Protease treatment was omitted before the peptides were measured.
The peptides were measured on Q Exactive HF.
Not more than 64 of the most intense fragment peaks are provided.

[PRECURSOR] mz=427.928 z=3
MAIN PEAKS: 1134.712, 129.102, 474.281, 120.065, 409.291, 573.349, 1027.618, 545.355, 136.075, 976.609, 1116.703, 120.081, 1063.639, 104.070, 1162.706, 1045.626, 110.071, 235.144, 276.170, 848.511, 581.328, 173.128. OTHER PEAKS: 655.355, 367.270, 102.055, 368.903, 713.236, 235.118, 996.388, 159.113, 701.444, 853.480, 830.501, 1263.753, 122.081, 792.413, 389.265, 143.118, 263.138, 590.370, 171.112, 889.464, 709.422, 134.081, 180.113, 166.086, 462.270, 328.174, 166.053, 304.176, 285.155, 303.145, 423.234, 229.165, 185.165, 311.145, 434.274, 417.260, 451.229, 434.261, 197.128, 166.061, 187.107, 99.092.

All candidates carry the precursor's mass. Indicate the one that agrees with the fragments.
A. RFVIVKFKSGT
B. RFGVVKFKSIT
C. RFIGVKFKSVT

C

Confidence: very high
Ion assignments:
m/z 120.07: y1 +T
m/z 434.26: y4 +KSV
m/z 581.33: y5 +F
m/z 709.42: y6 +K
m/z 304.18: b2 +RF
m/z 417.26: b3 +I
m/z 474.28: b4 +G
m/z 573.35: b5 +V
m/z 701.44: b6 +K
m/z 848.51: b7 +F
m/z 976.61: b8 +K
m/z 1063.64: b9 +S
m/z 1162.71: b10 +V
m/z 102.06: y1-H2O
m/z 830.50: b7-H2O
m/z 1045.63: b9-H2O
m/z 389.27: a3
m/z 545.36: a5
m/z 1134.71: a10
m/z 462.27: internal FKSV
m/z 120.08: Imm-F